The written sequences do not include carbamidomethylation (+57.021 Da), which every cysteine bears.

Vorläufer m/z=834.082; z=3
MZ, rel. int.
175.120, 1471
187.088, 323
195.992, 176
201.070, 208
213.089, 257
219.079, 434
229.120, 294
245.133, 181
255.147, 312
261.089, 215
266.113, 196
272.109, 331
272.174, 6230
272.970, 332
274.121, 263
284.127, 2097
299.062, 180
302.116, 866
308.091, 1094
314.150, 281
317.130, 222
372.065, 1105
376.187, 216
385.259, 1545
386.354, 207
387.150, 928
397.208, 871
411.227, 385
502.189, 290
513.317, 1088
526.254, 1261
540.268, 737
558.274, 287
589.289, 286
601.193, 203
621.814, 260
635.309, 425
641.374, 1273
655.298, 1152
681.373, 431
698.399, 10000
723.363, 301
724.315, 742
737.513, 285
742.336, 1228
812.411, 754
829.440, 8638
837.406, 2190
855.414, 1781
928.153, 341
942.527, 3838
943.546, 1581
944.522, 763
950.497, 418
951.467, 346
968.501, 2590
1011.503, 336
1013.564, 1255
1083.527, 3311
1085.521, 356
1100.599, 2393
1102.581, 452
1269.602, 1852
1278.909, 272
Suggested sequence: DPALEESILDWMSAIMGQQLPR
Certainty: firm, 99%
Mods: none | Chemical formula: C109H174N28O35S2 | Theoretical neutral mass: 2499.2138 Da | Explained intensity: 83% | Cleavages seen: 20 of 21 | Precursor neutral mass: 2499.224 Da | Order taken from the database: D1-P2
Labelled peaks:
- y1, 175.120
- b2, 213.089
- internal-LD, 229.120
- internal-IM, 245.133
- y2-NH3, 255.147
- b3-H2O, 266.113
- y2, 272.174
- internal-DW-CO, 274.121
- b3, 284.127
- internal-DW, 302.116
- internal-GQQ, 314.150
- internal-MGQ, 317.130
- y3, 385.259
- b4, 397.208
- internal-PALE, 411.227
- y4, 513.317
- b5, 526.254
- internal-PALEE, 540.268
- y5, 641.374
- b6, 655.298
- y6-NH3, 681.373
- y6, 698.399
- b7-H2O, 724.315
- b7, 742.336
- y7-NH3, 812.411
- y7, 829.440
- b8-H2O, 837.406
- b8, 855.414
- y8, 942.527
- b9-H2O, 950.497
- b9, 968.501
- y9, 1013.564
- b10, 1083.527
- y10, 1100.599
- b11, 1269.602

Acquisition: The study covers Ixodes scapularis and Oryctolagus cuniculus. Protein cleavage by trypsin. MS/MS acquired on Q Exactive HF.